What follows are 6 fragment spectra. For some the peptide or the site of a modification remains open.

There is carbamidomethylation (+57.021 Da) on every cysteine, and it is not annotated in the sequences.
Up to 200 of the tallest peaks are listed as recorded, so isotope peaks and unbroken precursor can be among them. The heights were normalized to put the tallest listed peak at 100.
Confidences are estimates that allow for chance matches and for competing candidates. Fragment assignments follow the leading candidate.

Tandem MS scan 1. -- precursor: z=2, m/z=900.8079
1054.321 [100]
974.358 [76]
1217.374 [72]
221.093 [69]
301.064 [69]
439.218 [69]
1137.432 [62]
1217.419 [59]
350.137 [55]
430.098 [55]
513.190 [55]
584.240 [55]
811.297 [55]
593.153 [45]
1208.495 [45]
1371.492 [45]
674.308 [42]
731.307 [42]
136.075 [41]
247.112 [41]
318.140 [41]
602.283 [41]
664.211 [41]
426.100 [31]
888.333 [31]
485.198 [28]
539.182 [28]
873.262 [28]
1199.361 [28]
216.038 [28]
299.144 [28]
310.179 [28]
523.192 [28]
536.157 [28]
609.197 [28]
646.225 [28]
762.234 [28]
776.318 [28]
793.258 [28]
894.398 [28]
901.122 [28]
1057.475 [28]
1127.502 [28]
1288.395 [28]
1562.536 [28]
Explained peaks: 310.179 y2 +YK, 439.218 y3 +E, 602.283 y4 +Y, 974.358 y6 +Y[Phospho]E, 1217.374 y7 +Y[Phospho], 609.197 y7(2+), 221.093 b2 +YG, 350.137 b3 +E, 513.190 b4 +Y, 584.240 b5 +A, 1199.361 b8 +Y[Phospho]Y[Phospho]E, 1562.536 y10-18, 136.075 imm(Y)
Peptide matches:
1. YGEYAY[Phospho]Y[Phospho]EYEYK: doubtful, 35%
2. YGEYAYY[Phospho]EY[Phospho]EYK: doubtful, 25%
3. YGEY[Phospho]AYY[Phospho]EYEYK: doubtful, 20%
4. YGEY[Phospho]AYYEY[Phospho]EYK: doubtful, 5%
The site of the modification is ambiguous.

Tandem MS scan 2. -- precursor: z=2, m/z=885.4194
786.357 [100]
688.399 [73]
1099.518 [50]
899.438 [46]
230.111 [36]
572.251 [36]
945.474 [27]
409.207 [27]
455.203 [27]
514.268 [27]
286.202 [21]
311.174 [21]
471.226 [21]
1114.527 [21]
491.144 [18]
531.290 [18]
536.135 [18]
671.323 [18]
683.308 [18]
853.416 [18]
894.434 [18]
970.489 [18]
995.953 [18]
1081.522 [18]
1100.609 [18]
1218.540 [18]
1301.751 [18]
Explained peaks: 786.357 y6, 899.438 y7 +I, 970.489 y8 +A, 1099.518 y9 +E, 572.251 b5, 671.323 b6 +V, 1081.522 b10
Peptide matches:
1. EAEELVEAIPY[Phospho]ASLR: tentative, 60%
2. EAEELVEAIPYAS[Phospho]LR: doubtful, 25%
The site of the modification is ambiguous.

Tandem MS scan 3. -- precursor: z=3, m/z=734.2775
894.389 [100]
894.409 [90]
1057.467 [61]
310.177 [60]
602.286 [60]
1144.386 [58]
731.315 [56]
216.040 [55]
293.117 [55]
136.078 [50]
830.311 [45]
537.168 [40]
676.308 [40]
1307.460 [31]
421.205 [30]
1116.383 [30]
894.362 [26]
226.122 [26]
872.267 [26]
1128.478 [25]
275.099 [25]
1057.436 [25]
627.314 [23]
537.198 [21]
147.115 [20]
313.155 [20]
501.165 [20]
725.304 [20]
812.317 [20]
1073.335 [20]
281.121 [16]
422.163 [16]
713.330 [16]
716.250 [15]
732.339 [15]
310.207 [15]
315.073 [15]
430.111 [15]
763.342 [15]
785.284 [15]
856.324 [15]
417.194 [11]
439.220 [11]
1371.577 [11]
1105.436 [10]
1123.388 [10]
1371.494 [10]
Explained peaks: 147.115 y1 +K, 310.177 y2 +Y, 439.220 y3 +E, 602.286 y4 +Y, 731.315 y5 +E, 894.389 y6 +Y, 1057.467 y7 +Y, 1128.478 y8 +A, 1371.494 y9 +Y[Phospho], 830.311 b7, 1073.335 b8 +Y[Phospho], 537.168 b8(2+), 1144.386 b9 +A, 1307.460 b10 +Y, 421.205 y3-18, 713.330 y5-18, 1116.383 a9, 293.117 int(YE), 315.073 int(Y[Phospho]A), 136.078 imm(Y)
Peptide matches:
1. ASNKY[Phospho]GEY[Phospho]AYYEYEYK: fairly confident, 85%
2. AS[Phospho]NKYGEY[Phospho]AYYEYEYK: doubtful, 15%
The site of the modification is ambiguous.
Elemental formula: C96H127N19O37P2
Residues whose order the peaks leave open: A1-E7

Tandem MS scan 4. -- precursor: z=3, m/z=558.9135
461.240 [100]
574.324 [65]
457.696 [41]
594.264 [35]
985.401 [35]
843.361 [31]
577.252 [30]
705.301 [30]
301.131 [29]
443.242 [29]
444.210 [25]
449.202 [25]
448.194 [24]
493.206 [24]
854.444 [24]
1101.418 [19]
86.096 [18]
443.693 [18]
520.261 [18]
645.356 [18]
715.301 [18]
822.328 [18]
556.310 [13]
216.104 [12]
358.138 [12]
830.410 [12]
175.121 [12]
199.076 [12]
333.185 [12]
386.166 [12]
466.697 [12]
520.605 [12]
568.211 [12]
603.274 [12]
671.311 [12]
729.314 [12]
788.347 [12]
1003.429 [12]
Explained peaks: 175.121 y1 +R, 333.185 y3 +SA, 461.240 y4 +Q, 574.324 y5 +I, 645.356 y6 +A, 301.131 b2 +YH, 448.194 b3 +F, 577.252 b4 +E, 705.301 b5 +Q, 1101.418 b9, 715.301 b12(2+) +IQS, 443.242 y4-18, 556.310 y5-18, 466.697 b8-98(2+), 1003.429 b9-98, 86.096 imm(L/I)
Peptide matches:
1. YHFEQSS[Phospho]AAIQSAR: tentative, 60%
2. YHFEQS[Phospho]SAAIQSAR: doubtful, 35%
The site of the modification is ambiguous.

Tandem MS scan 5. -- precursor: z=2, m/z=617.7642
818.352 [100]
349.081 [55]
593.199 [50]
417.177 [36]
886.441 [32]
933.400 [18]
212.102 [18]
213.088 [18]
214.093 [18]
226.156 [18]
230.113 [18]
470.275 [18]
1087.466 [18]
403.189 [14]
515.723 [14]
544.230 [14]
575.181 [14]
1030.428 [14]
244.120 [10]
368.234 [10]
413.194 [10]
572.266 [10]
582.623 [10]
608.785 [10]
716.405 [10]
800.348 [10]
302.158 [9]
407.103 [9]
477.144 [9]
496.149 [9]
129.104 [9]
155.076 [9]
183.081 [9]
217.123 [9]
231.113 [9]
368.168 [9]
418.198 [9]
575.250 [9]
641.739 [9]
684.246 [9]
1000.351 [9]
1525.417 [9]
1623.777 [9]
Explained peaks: 349.081 y2 +SY[Phospho], 496.149 y3 +F, 593.199 y4 +P, 818.352 y6 +PK, 1030.428 y8 +PD, 515.723 y8(2+), 1087.466 y9 +G, 544.230 y9(2+), 417.177 b4, 886.441 b8, 575.181 y4-18, 800.348 y6-18, 213.088 int(PD), 226.156 int(PK), 470.275 int(PKPF)
Peptide matches:
1. FGPDPKPFSY[Phospho]: confident, 99%
Elemental formula: C57H76N11O18P
Residues whose order the peaks leave open: P3-D4, P5-K6, S9-Y10

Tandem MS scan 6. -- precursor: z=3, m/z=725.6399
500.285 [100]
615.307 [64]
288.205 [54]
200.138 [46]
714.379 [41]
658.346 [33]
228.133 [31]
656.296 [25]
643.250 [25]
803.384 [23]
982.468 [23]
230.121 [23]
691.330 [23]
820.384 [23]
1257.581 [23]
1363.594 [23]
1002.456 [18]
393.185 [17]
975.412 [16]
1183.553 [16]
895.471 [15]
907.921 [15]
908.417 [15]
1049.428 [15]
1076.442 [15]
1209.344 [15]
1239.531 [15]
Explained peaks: 288.205 y2 +LR, 500.285 y4 +PD, 615.307 y5 +D, 714.379 y6 +V, 1002.456 y8 +CQ, 228.133 b2 +NL, 691.330 b7, 820.384 b8 +E, 200.138 a2
Peptide matches:
1. NLSSFAAEGS[Phospho]ECQVDPDLR: fairly confident, 85%
2. another sequence or form: doubtful, 15%
Elemental formula: C86H136N25O37PS
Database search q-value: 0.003
Residues whose order the peaks leave open: N1-L2, S3-A7, G9-E11, C12-Q13, P16-D17, L18-R19

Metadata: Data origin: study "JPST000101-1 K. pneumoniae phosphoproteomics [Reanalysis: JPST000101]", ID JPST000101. This one is from Klebsiella pneumoniae. Phosphoproteomics of bacteria using a phosphopeptide enrichment protocol designed to identify over 1000 phosphopeptides from a single bacterial sample, used to define serine/threonine phosphorylation motifs. The protease used was trypsin. Measured on TripleTOF 5600.